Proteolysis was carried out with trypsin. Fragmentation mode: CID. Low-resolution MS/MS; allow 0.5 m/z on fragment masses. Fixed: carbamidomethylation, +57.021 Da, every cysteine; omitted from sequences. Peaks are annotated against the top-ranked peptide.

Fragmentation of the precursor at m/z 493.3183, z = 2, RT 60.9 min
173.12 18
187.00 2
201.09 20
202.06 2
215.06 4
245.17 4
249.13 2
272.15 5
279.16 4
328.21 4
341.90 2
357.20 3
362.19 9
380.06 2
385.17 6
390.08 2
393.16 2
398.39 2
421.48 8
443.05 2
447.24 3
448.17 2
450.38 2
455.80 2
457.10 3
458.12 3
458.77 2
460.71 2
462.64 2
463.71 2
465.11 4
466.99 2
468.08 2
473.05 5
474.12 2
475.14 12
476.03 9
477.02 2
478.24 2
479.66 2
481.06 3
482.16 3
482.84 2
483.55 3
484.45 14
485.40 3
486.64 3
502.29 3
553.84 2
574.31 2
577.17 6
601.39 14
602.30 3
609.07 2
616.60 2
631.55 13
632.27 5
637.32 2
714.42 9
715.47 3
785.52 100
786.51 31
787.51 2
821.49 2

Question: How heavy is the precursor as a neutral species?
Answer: 984.622 Da, i.e. (m/z − 1.00728) × 2.

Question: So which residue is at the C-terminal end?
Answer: K = lysine.

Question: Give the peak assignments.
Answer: 502.29 [y4+], 601.39 [y5+ +V], 714.42 [y6+ +I], 785.52 [y7+ +A], 201.09 [b2+ +TV], 272.15 [b3+ +A], 385.17 [b4+ +I], 173.12 [a2+], 357.20 [a4+], 484.45 [parent-H2O++], 602.30 [y5+ isotope], 715.47 [y6+ isotope], 786.51 [y7+ isotope]

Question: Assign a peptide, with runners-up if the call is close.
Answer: TVAIVELLK (0.99)